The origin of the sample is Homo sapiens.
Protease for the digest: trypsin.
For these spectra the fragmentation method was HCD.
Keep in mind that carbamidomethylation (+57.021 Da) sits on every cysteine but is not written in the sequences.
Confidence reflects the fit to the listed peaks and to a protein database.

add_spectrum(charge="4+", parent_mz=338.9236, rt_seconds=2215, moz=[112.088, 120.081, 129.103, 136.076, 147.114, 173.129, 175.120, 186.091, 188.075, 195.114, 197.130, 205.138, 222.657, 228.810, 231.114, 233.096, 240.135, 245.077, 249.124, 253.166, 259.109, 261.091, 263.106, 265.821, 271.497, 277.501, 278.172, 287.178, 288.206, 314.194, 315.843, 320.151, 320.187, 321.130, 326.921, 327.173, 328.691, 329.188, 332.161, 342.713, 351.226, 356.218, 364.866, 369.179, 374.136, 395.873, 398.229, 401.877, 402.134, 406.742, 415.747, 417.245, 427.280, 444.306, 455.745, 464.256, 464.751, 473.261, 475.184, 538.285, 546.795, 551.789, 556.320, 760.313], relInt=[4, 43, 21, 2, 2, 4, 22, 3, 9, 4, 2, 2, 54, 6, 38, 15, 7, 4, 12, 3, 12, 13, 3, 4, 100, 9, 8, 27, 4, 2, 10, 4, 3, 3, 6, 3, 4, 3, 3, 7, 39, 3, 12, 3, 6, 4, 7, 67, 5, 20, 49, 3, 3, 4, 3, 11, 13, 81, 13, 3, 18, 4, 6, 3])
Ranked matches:
1. MEFDEKELRR (confidence 0.70)
2. MEFN(+0.98)EKELRR (confidence 0.20)
The evidence is split between these peptides.
Measured neutral mass: 1351.665 Da
What each peak is for the leading candidate: [(112.09, "Imm-R-NH3"), (120.08, "Imm-F"), (175.12, "y1"), (222.66, "y3++"), (233.10, "a2"), (245.08, "internal DE"), (261.09, "b2"), (277.50, "y6+++"), (278.17, "y4-H2O++"), (287.18, "y4++"), (314.19, "y2-NH3"), (315.84, "y7+++"), (342.71, "y5-NH3++"), (351.23, "y5++"), (364.87, "y8+++"), (406.74, "y6-H2O++"), (415.75, "y6++"), (427.28, "y3-NH3"), (444.31, "y3"), (464.26, "y7-H2O++"), (464.75, "y7-NH3++"), (473.26, "y7++"), (538.29, "y8-NH3++"), (546.80, "y8++"), (556.32, "y4-NH3")]